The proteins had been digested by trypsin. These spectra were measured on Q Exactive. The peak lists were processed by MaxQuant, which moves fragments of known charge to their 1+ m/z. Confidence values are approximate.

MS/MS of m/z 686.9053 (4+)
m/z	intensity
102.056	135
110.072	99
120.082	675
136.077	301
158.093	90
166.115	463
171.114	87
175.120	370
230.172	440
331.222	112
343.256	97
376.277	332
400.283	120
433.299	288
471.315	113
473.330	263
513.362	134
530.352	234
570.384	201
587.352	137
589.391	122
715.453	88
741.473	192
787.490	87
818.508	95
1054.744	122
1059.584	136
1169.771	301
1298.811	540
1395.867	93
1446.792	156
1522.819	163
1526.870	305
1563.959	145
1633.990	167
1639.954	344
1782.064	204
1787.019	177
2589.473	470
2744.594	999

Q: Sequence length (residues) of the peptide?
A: Peptide length = 21 residues.

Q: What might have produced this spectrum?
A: {"(tmt)-GLALLK(tmt)DEPPAAFVALYADRR": "98%"}

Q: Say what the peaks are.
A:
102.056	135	imm E
110.072	99	unknown
120.082	675	imm F
136.077	301	imm Y
158.093	90	y1-NH3
166.115	463	y2 2+
171.114	87	unknown
175.120	370	y1
230.172	440	tag ion
331.222	112	y2
343.256	97	unknown
376.277	332	unknown
400.283	120	unknown
433.299	288	unknown
471.315	113	b3
473.330	263	unknown
513.362	134	unknown
530.352	234	unknown
570.384	201	unknown
587.352	137	unknown
589.391	122	unknown
715.453	88	unknown
741.473	192	unknown
787.490	87	unknown
818.508	95	unknown
1054.744	122	b6
1059.584	136	unknown
1169.771	301	b7
1298.811	540	b8
1395.867	93	b9
1446.792	156	y13
1522.819	163	unknown
1526.870	305	unknown
1563.959	145	b11
1633.990	167	unknown
1639.954	344	unknown
1782.064	204	b13
1787.019	177	unknown
2589.473	470	unknown
2744.594	999	parent

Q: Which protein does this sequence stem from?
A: Ancillary SecYEG translocon subunit (H16_A2362, Q0K964), residues 145 to 165.